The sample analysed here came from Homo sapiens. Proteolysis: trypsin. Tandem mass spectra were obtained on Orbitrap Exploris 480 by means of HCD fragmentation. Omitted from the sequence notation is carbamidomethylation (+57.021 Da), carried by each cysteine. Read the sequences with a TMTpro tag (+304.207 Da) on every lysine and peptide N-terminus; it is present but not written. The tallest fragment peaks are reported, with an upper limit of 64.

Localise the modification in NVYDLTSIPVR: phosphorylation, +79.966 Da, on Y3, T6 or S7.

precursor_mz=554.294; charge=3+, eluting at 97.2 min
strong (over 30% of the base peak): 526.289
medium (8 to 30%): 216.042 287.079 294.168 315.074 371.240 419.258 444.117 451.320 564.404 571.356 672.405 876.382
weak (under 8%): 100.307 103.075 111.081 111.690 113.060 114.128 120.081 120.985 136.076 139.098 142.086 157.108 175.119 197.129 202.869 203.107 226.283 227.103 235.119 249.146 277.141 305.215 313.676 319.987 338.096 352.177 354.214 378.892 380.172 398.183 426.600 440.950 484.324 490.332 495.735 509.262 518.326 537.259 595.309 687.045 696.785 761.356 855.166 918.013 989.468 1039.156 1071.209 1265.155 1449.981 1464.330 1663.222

y6 at 672.405, b4 at 876.382 and b5 at 989.468 can be explained by Y3 but not by T6. The ions y5 at 571.356, y6 at 672.405 and b4 at 876.382 fit Y3 and not S7. Modified at Y3: NVY[Phospho]DLTSIPVR.

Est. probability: 99%
Annotated peaks: immonium Y(ph) (216.042), y3 (371.240), y5 (571.356), y6 (672.405), b4 (876.382), b1 (419.258), immonium Y (136.076), y1 (175.119), b2 (518.326), b5 (989.468), y3-NH3 (354.214), y4 (484.324), intact tag (305.215), a2 (490.332), b3 (761.356), y1-H2O (157.108)